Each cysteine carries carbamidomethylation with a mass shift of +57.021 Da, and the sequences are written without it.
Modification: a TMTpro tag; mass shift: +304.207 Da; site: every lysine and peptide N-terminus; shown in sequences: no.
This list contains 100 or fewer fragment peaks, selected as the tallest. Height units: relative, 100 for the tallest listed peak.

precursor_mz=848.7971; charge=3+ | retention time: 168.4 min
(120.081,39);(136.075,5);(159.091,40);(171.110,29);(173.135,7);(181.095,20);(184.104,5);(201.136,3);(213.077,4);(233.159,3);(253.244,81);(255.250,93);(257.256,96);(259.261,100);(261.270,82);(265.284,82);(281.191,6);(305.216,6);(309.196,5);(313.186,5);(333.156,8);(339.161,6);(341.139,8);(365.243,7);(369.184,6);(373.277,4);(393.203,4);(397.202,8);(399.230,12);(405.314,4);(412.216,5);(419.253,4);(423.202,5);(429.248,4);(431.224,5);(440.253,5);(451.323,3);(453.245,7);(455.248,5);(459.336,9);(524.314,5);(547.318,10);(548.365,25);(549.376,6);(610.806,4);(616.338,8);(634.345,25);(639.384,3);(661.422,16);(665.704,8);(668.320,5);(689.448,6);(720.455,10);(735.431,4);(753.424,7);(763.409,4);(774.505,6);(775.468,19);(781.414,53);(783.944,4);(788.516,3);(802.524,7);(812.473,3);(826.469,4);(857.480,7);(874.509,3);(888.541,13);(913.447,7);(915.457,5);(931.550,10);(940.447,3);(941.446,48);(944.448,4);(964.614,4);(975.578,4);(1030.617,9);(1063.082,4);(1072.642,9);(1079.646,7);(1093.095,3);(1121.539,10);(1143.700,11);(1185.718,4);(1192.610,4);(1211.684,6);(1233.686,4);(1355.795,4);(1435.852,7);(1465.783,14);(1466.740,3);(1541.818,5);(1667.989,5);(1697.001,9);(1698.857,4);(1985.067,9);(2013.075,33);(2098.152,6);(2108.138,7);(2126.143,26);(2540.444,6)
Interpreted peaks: 120.08: F immonium; 159.09: W immonium; 305.22: tag ion; 412.22: internal PTVN; 419.25: b1; 547.32: b2; 616.34: b3-H2O; 634.35: b3; 661.42: internal LDK; 753.42: a4; 763.41: b4-H2O; 774.51: internal LDKL; 775.47: internal NLDK; 781.41: b4; 913.45: a5; 941.45: b5; 964.61: y5; 1079.65: y6; 1121.54: b7-H2O; 1985.07: a12; 2013.08: b12; 2098.15: a13; 2108.14: b13-H2O; 2126.14: b13
Match: NQSFCPTVNLDKLWTL, 99%
Formula: C103[13C]14H184N24[15N]4O32S
Monoisotopic mass: 2543.3703 Da
Backbone bonds with an ion: 9 of 15
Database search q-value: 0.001
Measured neutral mass: 2543.369 Da
Specificity: one end was not made by the enzyme
Residues the ladder does not order: P6-L10, W14-L16

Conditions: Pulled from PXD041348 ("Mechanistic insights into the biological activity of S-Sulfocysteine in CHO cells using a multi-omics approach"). The sample was obtained from Cricetulus griseus. Sample details: run type: fraction series; strain: CHO-K1 GS; material: cells; extract: tryptic peptides, high pH reversed-phase fraction; fraction: fraction 4. Protease used: trypsin. Data were collected on timsTOF Pro.